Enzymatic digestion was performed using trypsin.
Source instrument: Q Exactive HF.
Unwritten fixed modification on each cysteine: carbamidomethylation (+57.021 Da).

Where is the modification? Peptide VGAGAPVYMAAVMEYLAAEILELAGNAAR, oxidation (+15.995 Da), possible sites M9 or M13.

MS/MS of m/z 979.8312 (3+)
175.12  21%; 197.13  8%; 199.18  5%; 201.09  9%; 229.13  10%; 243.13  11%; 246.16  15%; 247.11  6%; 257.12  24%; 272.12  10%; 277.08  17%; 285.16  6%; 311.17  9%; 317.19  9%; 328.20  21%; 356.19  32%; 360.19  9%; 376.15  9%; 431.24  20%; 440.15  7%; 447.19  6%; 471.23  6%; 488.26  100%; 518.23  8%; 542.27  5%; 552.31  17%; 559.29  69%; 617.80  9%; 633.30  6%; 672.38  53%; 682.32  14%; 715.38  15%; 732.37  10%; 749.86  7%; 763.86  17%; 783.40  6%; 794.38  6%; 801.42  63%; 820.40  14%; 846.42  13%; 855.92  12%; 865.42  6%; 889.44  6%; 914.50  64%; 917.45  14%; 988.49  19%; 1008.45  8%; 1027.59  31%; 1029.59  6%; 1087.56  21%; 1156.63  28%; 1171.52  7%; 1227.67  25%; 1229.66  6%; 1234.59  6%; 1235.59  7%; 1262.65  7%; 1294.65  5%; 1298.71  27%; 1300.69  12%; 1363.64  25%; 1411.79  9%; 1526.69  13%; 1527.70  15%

M13 bears the modification, and the peptide is VGAGAPVYMAAVM[Oxidation]EYLAAEILELAGNAAR. M13 accounts for b10 at 917.45, b11 at 988.49 and b12 at 1087.56, which M9 cannot do.

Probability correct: 0.99
Fragment annotation: 175.12: y1, 246.16: y2, 317.19: y3, 431.24: y4, 488.26: y5, 559.29: y6, 672.38: y7, 801.42: y8, 914.50: y9, 1027.59: y10, 1156.63: y11, 1227.67: y12, 1298.71: y13, 1411.79: y14, 285.16: b4, 356.19: b5, 552.31: b7, 715.38: b8, 846.42: b9, 917.45: b10, 988.49: b11, 1087.56: b12, 1234.59: b13, 1363.64: b14, 1526.69: b15, 229.13: y2-NH3, 471.23: y5-NH3, 542.27: y6-NH3, 783.40: y8-H2O, 328.20: a5, 197.13: int PV, 201.09: int AE, 243.13: int EI, 247.11: int VM[Oxidation], 257.12: int NAA, 272.12: int AAE, 277.08: int M[Oxidation]E, 360.19: int PVY, 376.15: int VM[Oxidation]E, 440.15: int M[Oxidation]EY, 447.19: int AVM[Oxidation]E, 633.30: int PVYMAA, 1235.59: b13 iso1, 1527.70: b15 iso1